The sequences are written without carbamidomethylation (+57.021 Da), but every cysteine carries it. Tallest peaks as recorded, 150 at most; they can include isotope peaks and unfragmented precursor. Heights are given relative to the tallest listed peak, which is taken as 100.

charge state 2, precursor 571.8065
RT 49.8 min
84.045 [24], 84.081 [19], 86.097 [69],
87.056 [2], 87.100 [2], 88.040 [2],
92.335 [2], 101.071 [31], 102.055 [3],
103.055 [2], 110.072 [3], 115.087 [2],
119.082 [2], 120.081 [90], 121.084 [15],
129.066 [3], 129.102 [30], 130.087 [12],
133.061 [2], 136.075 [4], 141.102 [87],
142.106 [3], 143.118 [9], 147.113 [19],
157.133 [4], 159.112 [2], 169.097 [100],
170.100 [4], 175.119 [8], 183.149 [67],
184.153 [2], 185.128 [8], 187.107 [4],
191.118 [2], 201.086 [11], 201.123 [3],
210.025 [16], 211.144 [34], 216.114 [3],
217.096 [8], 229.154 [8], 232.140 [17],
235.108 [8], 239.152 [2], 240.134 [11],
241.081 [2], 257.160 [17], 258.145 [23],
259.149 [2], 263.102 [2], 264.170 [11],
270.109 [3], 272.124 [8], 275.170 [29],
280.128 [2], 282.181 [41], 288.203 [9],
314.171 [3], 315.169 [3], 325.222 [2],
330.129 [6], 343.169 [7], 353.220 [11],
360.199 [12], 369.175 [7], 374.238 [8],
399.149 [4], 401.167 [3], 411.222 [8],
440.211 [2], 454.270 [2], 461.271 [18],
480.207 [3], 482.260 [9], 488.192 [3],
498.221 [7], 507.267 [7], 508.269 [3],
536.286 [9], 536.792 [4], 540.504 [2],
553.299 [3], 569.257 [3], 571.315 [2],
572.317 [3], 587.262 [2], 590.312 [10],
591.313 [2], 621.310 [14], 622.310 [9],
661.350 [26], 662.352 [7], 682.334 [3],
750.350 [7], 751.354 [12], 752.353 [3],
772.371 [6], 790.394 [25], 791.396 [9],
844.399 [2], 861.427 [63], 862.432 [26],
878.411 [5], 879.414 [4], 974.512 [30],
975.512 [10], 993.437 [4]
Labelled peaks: 147.113: y1 | 275.170: y2 | 374.238: y3 | 461.271: y4 | 590.312: y5 | 661.350: y6 | 790.394: y7 | 861.427: y8 | 974.512: y9 | 536.286: y10^2 | 169.097: b2 | 282.181: b3 | 353.220: b4 | 482.260: b5 | 553.299: b6 | 682.334: b7 | 129.102: y1-18 | 130.087: y1-17 | 257.160: y2-18 | 258.145: y2-17 | 844.399: y8-17 | 264.170: b3-18 | 751.354: b8-18 | 141.102: a2 | 325.222: a4 | 157.133: int(LA-28) | 159.112: int(SV-28) | 183.149: int(PL-28) | 185.128: int(LA) | 187.107: int(SV) | 201.086: int(AE) | 211.144: int(PL) | 272.124: int(AEA) | 314.171: int(LAE) | 330.129: int(EAE) | 401.167: int(AEAE) | 411.222: int(PLAE) | 84.045: immonium E-18 | 84.081: immonium K-17 | 86.097: immonium L/I | 101.071: immonium Q | 102.055: immonium E | 87.100: immonium L/I+i | 142.106: a2+i | 170.100: b2+i | 184.153: int(PL-28)+i | 259.149: y2-17+i | 536.792: y10^2+i | 591.313: y5+i | 662.352: y6+i | 752.353: b8-18+i | 791.396: y7+i | 862.432: y8+i | 975.512: y9+i
Call: APLAEAESVQK (very strong)
Modifications: none; Elemental formula: C49H83N13O18; Explained intensity: 73%; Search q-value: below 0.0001; Observed mass: 1141.598 Da

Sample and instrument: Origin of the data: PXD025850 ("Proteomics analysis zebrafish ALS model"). The sample was sourced from Danio rerio. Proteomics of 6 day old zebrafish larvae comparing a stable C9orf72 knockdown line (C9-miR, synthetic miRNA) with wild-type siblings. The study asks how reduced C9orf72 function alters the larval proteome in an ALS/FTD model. The sample: material: whole larvae; time: 6 days post fertilization. enzyme=trypsin. Spectra were acquired on Q Exactive.